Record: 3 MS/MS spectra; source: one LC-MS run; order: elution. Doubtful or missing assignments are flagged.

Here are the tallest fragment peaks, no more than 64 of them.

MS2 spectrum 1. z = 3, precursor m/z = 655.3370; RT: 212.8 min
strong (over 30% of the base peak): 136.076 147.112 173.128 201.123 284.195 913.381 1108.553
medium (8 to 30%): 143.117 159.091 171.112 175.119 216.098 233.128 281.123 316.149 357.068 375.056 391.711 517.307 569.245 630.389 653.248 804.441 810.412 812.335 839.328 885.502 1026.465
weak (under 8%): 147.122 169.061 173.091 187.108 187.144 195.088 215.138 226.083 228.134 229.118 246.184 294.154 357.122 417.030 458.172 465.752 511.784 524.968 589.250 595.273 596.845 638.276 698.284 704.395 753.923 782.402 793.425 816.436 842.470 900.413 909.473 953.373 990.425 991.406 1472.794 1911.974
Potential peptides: {"AN(-17.03)GMTTNVGIHPSNVEIVK": 0.70}
Peak annotations: y1 = 147.112; b2 = 169.061; b3 = 226.083; y2 = 246.184; b4 = 357.122; b5 = 458.172; y9²⁺ = 511.784; y11²⁺ = 596.845; y14²⁺ = 753.923; y15²⁺ = 804.441; b9-NH3 = 812.335; y8 = 885.502

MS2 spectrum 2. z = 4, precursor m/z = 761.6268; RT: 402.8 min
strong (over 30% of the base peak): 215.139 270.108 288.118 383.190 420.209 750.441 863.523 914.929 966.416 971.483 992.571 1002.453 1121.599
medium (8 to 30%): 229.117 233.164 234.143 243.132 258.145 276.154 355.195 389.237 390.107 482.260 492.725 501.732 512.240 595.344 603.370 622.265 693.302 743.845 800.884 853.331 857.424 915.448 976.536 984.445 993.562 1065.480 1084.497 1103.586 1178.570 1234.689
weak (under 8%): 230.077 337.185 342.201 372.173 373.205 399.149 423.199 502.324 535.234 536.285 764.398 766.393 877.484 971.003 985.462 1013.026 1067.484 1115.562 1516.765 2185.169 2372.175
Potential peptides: {"ELKEIC(+57.02)NDVLDLLN(+0.98)GHLVLC(+57.02)ASDGESK picked at isotope +1": 0.90}
Monoisotopic mass: 3041.4686 Da
Bond coverage: 15 of 26
Peak annotations: a2 = 215.139; y2 = 234.143; b2 = 243.132; int LDL = 342.201; int C(+57.02)ND = 390.107; y4 = 420.209; int LN(+0.98)GH = 423.199; b4-H2O = 482.260; b8-H2O²⁺ = 492.725; b8²⁺ = 501.732; y5 = 535.234; b5-H2O = 595.344; y6 = 622.265; y7 = 693.302; y15²⁺ = 800.884; y8 = 853.331; y16²⁺ = 857.424; y17²⁺ = 914.929; y9 = 966.416; y18²⁺ = 971.483; b8-H2O = 984.445; b8 = 1002.453; y10 = 1065.480; b9-NH3 = 1084.497; y11 = 1178.570

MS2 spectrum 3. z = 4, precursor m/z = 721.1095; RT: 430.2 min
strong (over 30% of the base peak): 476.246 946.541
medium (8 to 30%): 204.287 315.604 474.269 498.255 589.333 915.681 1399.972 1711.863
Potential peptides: {"SPALEELPDGVFDFVDAMPFLIEATR picked at isotope +2": 0.60}
Peak annotations: y4 = 476.246; b5 = 498.255; y5 = 589.333; y8 = 946.541

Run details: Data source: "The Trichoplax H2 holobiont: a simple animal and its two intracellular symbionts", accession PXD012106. Source organism: Trichoplax sp. H2. The sample: material: whole animals. Cleaved with trypsin. Spectra from Q Exactive, fragmentation method HCD.